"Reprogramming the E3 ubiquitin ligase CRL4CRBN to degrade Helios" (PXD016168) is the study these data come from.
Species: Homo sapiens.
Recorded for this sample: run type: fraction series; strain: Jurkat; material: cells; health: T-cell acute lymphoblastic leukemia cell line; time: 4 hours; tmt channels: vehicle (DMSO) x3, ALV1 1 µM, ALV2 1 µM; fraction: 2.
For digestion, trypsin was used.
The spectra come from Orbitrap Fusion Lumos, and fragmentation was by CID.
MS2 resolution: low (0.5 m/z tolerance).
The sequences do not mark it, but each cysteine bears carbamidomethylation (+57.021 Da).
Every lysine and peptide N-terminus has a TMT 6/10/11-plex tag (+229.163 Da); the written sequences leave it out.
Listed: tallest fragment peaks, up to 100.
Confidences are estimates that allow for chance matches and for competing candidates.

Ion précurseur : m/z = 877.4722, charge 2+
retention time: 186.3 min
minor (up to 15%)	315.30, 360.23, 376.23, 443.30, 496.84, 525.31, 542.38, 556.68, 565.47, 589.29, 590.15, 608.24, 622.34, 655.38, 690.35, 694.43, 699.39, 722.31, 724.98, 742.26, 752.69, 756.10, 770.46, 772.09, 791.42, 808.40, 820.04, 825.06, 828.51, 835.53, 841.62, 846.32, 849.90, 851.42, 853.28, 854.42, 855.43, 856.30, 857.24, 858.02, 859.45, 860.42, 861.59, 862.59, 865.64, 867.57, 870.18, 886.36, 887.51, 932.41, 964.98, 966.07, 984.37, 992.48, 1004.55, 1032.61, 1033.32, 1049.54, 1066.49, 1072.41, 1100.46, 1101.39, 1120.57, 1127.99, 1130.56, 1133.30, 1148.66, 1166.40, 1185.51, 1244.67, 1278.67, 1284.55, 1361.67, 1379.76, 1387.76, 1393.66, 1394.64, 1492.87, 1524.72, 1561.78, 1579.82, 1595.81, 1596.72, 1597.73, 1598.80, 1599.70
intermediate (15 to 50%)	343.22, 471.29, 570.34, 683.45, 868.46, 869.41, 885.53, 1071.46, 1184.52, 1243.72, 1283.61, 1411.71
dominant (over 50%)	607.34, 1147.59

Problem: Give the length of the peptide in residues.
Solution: Length: 13 residues.

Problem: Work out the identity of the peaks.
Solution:
315.30 → a1
343.22 → b1
443.30 → a2
471.29 → b2
542.38 → a3
570.34 → b3
589.29 → y5-H2O
590.15 → y5-H2O+i
607.34 → y5
608.24 → y5+i
655.38 → a4
683.45 → b4
722.31 → y6
770.46 → b5
851.42 → y7-H2O
867.57 → b6-H2O
869.41 → y7
885.53 → b6
886.36 → b6+i
984.37 → y8
1004.55 → a7
1032.61 → b7
1071.46 → y9
1072.41 → y9+i
1130.56 → b8-NH3
1147.59 → b8
1148.66 → b8+i
1184.52 → y10
1185.51 → y10+i
1278.67 → b9
1283.61 → y11
1284.55 → y11+i
1361.67 → b10-H2O
1379.76 → b10
1393.66 → y12-H2O
1394.64 → y12-NH3
1411.71 → y12
1492.87 → b11
1561.78 → b12-H2O
1579.82 → b12

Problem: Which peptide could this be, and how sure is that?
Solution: LQVISDFDMTLSR (99%)

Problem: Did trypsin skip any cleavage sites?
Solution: The peptide contains none.